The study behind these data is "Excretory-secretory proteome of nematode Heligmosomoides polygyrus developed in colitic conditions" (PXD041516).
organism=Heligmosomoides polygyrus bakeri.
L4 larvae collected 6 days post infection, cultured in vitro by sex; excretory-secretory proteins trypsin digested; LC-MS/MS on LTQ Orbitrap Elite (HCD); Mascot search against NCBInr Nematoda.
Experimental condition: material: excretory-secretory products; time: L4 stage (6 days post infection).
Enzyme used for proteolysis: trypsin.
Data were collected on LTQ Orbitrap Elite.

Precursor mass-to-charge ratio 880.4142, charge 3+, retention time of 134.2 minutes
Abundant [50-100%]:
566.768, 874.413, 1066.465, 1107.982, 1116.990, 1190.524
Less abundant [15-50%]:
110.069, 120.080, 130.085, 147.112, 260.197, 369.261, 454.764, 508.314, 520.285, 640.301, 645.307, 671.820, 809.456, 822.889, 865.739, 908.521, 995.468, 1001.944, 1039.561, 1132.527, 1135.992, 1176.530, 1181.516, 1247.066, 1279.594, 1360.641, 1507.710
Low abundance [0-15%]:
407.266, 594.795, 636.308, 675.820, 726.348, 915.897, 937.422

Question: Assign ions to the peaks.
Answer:
| m/z | ion |
|---|---|
| 147.112 | y1 +K |
| 260.197 | y2 +L |
| 407.266 | y3 +F |
| 508.314 | y4 +T |
| 995.468 | y8 |
| 1132.527 | y9 +H |
| 566.768 | y9^2+ |
| 1279.594 | y10 +F |
| 640.301 | y10^2+ |
| 675.820 | y11^2+ +A |
| 726.348 | y12^2+ +T |
| 915.897 | y15^2+ +VMC(mmts) |
| 1135.992 | y19^2+ |
| 369.261 | b3 +LVR |
| 809.456 | b7 |
| 908.521 | b8 +V |
| 454.764 | b8^2+ |
| 1039.561 | b9 +M |
| 520.285 | b9^2+ |
| 645.307 | b11^2+ +C(mmts)T |
| 1360.641 | b12 +A |
| 1507.710 | b13 +F |
| 822.889 | b14^2+ +H |
| 937.422 | b16^2+ +DN |
| 1001.944 | b17^2+ +E |
| 1066.465 | b18^2+ +E |
| 1116.990 | b19^2+ +T |
| 1190.524 | b20^2+ +F |
| 1247.066 | b21^2+ +L |
| 130.085 | y1-17 |
| 671.820 | b12-18^2+ |
| 1107.982 | b19-18^2+ |
| 1181.516 | b20-18^2+ |
| 874.413 | p-18^3+ |
| 110.069 | imm(H) |
| 120.080 | imm(F) |

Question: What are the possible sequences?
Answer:
1. LVRPEVDVMC(mmts)TAFHDNEETFLK 0.99

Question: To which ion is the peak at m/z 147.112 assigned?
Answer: m/z 147.112 is assigned as y1, that is, the last residue (K), charge 1+.